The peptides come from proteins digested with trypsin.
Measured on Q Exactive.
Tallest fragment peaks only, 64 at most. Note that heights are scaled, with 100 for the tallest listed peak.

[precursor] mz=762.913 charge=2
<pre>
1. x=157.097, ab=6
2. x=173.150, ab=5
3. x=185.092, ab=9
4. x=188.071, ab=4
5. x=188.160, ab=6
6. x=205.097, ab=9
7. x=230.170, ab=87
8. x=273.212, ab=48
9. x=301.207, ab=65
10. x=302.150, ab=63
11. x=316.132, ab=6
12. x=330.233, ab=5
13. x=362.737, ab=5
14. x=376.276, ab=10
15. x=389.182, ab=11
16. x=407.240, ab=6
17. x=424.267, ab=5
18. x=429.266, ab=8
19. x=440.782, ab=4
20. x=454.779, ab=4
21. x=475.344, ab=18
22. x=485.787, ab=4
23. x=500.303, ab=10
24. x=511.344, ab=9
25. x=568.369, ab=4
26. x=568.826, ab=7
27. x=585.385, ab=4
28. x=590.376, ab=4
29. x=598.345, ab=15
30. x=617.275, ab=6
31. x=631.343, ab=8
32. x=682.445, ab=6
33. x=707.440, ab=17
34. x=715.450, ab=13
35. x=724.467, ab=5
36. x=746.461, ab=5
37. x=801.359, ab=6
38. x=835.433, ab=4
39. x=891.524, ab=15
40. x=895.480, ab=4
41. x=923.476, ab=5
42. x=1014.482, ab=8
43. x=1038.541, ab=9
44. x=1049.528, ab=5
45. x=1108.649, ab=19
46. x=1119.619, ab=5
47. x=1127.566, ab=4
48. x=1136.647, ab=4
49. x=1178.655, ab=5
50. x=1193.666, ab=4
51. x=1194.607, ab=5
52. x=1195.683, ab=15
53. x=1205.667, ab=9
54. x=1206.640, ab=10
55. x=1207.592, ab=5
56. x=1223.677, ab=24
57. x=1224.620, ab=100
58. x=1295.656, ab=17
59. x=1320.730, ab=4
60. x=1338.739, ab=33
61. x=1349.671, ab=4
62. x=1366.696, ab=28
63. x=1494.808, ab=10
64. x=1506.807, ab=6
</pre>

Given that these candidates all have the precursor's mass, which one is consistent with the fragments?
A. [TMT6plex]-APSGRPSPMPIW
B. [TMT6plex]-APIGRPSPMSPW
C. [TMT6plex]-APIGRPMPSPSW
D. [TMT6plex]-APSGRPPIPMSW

Option B.

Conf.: 99%
Peak identities: 205.097: y1+, 302.150: y2+, 389.182: y3+, 617.275: y5+, 801.359: y7+, 1014.482: y9+, 1127.566: y10+, 1224.620: y11+, 301.207: b1+, 511.344: b3+, 568.369: b4+, 724.467: b5+, 454.779: b7++, 1136.647: b9+, 568.826: b9++, 1223.677: b10+, 1320.730: b11+, 1207.592: y11-NH3+, 707.440: b5-NH3+, 891.524: b7-NH3+, 1119.619: b9-NH3+, 1205.667: b10-H2O+, 1206.640: b10-NH3+, 273.212: a1+, 1108.649: a9+, 1195.683: a10+, 157.097: PS-CO internal, 185.092: PS internal, 316.132: SPM internal, 424.267: PIGR internal, 230.170: whole tag